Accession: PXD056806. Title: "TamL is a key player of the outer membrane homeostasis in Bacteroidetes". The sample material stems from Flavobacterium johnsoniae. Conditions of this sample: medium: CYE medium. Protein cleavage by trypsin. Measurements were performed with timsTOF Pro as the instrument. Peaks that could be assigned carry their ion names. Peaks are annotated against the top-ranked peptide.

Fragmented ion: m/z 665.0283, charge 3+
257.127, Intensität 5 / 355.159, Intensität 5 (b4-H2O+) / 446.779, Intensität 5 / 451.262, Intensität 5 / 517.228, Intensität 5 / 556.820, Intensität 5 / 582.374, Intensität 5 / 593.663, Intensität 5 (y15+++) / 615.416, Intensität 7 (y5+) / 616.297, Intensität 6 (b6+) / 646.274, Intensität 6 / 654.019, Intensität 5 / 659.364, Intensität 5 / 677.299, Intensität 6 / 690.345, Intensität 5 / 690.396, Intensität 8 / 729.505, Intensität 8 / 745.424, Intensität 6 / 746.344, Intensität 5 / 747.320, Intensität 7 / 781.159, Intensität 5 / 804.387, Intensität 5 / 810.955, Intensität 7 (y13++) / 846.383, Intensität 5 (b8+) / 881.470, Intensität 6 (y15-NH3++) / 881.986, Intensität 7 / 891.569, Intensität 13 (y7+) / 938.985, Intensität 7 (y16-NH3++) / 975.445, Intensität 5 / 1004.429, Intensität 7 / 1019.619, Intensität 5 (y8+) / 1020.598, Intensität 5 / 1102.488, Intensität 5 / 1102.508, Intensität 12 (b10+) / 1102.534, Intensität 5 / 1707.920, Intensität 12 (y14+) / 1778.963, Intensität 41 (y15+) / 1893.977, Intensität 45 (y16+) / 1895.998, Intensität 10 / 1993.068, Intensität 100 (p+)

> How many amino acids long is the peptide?
Peptide length = 17 residues.

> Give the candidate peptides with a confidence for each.
1) VDASDKETQQYINLIKK (99%)